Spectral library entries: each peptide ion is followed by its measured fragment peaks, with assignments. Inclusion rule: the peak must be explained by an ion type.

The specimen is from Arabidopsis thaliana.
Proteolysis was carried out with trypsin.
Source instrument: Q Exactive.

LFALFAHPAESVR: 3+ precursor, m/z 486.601
m/z: 110.07, h: 46.0, id: imm H
m/z: 120.08, h: 100.0, id: imm F
m/z: 157.13, h: 8.8, id: int AL-CO
m/z: 158.09, h: 2.9, id: y1-NH3
m/z: 169.10, h: 1.7, id: int PA
m/z: 175.12, h: 19.9, id: y1
m/z: 181.11, h: 3.0, id: int AH-CO
m/z: 185.13, h: 7.2, id: int AL
m/z: 191.12, h: 5.9, id: int FA-CO
m/z: 209.10, h: 5.1, id: int AH
m/z: 219.11, h: 8.1, id: int FA
m/z: 233.16, h: 33.8, id: a2
m/z: 235.12, h: 4.7, id: int HP
m/z: 261.16, h: 10.3, id: b2
m/z: 274.19, h: 12.6, id: y2
m/z: 298.14, h: 2.6, id: int PAE
m/z: 329.68, h: 2.8, id: y6++
m/z: 332.20, h: 10.9, id: b3
m/z: 356.17, h: 5.0, id: int FAH
m/z: 361.22, h: 5.3, id: y3
m/z: 385.17, h: 1.7, id: int PAES
m/z: 389.20, h: 3.1, id: y7-H2O++
m/z: 398.21, h: 4.7, id: y7++
m/z: 507.26, h: 1.5, id: y9++
m/z: 561.30, h: 4.7, id: y5
m/z: 641.33, h: 3.1, id: y6-NH3
m/z: 658.35, h: 75.7, id: y6
m/z: 795.41, h: 14.3, id: y7
m/z: 866.44, h: 10.5, id: y8
m/z: 1013.51, h: 7.2, id: y9
ID confidence: confident, 99%

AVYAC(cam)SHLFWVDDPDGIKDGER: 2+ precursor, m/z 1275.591
m/z: 175.12, h: 10.1, id: y1
m/z: 286.14, h: 4.9, id: int DGI
m/z: 334.17, h: 9.0, id: b3
m/z: 361.18, h: 52.3, id: y3
m/z: 385.13, h: 1.2, id: int C(cam)SH
m/z: 405.21, h: 5.5, id: b4
m/z: 476.21, h: 4.5, id: y4
m/z: 604.31, h: 1.4, id: y5
m/z: 757.38, h: 1.3, id: y7-NH3
m/z: 761.34, h: 17.3, id: a7
m/z: 771.32, h: 9.1, id: b7-H2O
m/z: 774.41, h: 58.2, id: y7
m/z: 789.34, h: 21.7, id: b7
m/z: 874.42, h: 9.0, id: a8
m/z: 902.42, h: 20.5, id: b8
m/z: 968.47, h: 3.0, id: y9-H2O
m/z: 969.47, h: 7.3, id: y9-NH3
m/z: 986.49, h: 100.0, id: y9
m/z: 1021.49, h: 1.3, id: a9
m/z: 1049.48, h: 14.0, id: b9
m/z: 1101.51, h: 12.6, id: y10
m/z: 1216.54, h: 8.0, id: y11
m/z: 1235.58, h: 5.5, id: b10
m/z: 1315.62, h: 7.4, id: y12
m/z: 1316.61, h: 4.4, id: b11-H2O
m/z: 1334.64, h: 1.4, id: b11
m/z: 1501.68, h: 12.2, id: y13
m/z: 1564.67, h: 6.7, id: b13
m/z: 1648.77, h: 14.5, id: y14
m/z: 1761.85, h: 4.8, id: y15
ID confidence: confident, 99%

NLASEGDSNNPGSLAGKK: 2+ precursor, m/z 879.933
m/z: 129.10, h: 23.7, id: y1-H2O
m/z: 147.11, h: 9.0, id: y1
m/z: 200.14, h: 87.9, id: a2
m/z: 211.11, h: 8.0, id: b2-NH3
m/z: 228.13, h: 74.8, id: b2
m/z: 282.14, h: 12.7, id: b3-NH3
m/z: 299.17, h: 31.0, id: b3
m/z: 332.23, h: 10.3, id: y3
m/z: 403.27, h: 13.5, id: y4
m/z: 516.35, h: 4.9, id: y5
m/z: 660.40, h: 5.0, id: y7
m/z: 757.46, h: 100.0, id: y8
m/z: 871.50, h: 10.2, id: y9
m/z: 985.54, h: 5.5, id: y10
m/z: 1072.57, h: 22.9, id: y11
m/z: 1187.60, h: 5.1, id: y12
m/z: 1244.63, h: 33.8, id: y13
m/z: 1373.67, h: 13.5, id: y14
m/z: 1460.69, h: 32.9, id: y15
m/z: 1531.74, h: 25.5, id: y16
ID confidence: confident, 99%